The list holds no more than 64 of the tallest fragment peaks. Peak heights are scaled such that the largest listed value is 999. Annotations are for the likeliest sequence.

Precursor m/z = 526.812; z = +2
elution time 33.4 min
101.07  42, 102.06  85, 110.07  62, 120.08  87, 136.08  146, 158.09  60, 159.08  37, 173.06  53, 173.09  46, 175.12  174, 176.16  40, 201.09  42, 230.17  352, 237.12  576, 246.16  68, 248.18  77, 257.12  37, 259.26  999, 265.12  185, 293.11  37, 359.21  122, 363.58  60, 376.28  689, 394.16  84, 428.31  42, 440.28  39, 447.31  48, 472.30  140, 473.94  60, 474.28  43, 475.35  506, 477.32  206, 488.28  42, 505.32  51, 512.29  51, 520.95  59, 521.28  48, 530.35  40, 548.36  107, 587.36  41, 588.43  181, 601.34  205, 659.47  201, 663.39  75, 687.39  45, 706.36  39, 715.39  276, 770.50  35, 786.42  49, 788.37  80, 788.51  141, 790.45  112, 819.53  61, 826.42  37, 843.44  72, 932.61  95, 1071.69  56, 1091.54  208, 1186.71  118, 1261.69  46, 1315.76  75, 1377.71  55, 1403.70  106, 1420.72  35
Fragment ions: 376.28 (y1 +K(tmt)), 475.35 (y2 +V), 588.43 (y3 +I), 659.47 (y4 +A), 788.51 (y5 +E), 265.12 (b2 +TY), 394.16 (b3 +E), 770.50 (y5-18), 237.12 (a2), 102.06 (imm(E)), 136.08 (imm(Y)), 230.17 (whole tag)
Plausible peptides:
1) TYEAIVK(tmt) | confident
Calculated monoisotopic mass: 1051.6117 Da | Bond coverage: 5 of 6 | Species: Bacillus subtilis | Stretches of unproven order: T1-Y2

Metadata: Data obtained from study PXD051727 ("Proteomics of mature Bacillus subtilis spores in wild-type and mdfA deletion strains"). The sample was obtained from Bacillus subtilis PY79. The sample: strain: PY79; material: mature spores; extract: high pH reversed-phase peptide fraction; fraction: 1. Proteolytic enzyme: trypsin. Instrument used: Orbitrap Fusion.